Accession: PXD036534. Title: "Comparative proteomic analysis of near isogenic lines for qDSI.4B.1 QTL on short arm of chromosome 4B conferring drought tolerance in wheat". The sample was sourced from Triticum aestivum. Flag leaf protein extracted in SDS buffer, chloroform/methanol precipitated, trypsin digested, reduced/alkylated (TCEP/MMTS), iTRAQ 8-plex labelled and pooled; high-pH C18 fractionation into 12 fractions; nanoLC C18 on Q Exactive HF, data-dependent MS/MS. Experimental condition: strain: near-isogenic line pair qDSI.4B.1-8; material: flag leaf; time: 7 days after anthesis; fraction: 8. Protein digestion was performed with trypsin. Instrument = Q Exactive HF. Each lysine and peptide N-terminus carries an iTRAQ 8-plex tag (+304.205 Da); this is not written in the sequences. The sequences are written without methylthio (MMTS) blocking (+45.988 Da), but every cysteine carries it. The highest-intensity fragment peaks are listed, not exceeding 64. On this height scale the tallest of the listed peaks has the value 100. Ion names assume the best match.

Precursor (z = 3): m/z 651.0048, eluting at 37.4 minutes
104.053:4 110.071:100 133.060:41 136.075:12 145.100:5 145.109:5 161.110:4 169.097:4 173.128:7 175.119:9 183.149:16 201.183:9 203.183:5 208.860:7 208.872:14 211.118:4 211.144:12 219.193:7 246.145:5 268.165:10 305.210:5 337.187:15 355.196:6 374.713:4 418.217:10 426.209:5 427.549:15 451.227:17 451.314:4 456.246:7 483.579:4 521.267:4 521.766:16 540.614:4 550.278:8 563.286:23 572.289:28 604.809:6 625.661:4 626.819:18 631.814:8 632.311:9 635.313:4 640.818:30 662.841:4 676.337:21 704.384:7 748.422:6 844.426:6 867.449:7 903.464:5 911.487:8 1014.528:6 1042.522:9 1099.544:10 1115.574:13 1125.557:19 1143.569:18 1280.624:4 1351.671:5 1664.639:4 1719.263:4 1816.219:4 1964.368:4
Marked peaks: 133.06 [y1] | 246.15 [y2] | 748.42 [b4] | 374.71 [b4(2+)] | 911.49 [b5] | 456.25 [b5(2+)] | 1042.52 [b6] | 521.77 [b6(2+)] | 1143.57 [b7] | 572.29 [b7(2+)] | 1280.62 [b8] | 640.82 [b8(2+)] | 1351.67 [b9] | 676.34 [b9(2+)] | 1125.56 [b7-18] | 563.29 [b7-18(2+)] | 631.81 [b8-18(2+)] | 632.31 [b8-17(2+)] | 844.43 [b13-18(2+)] | 1014.53 [a6] | 1115.57 [a7] | 169.10 [internal AP] | 183.15 [internal PL-28] | 211.14 [internal PL] | 268.17 [internal PLG] | 355.20 [internal PLGS] | 104.05 [immonium M] | 110.07 [immonium H] | 136.08 [immonium Y] | 305.21 [whole tag]
Best candidate: RSAEYMTHAPLGSLN
Estimated confidence: 0.99
PTMs: only the fixed ones | Bonds covered: 8 of 14 | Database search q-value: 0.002 | Neutral mass: 1949.993 Da | Specificity: one end was not made by the enzyme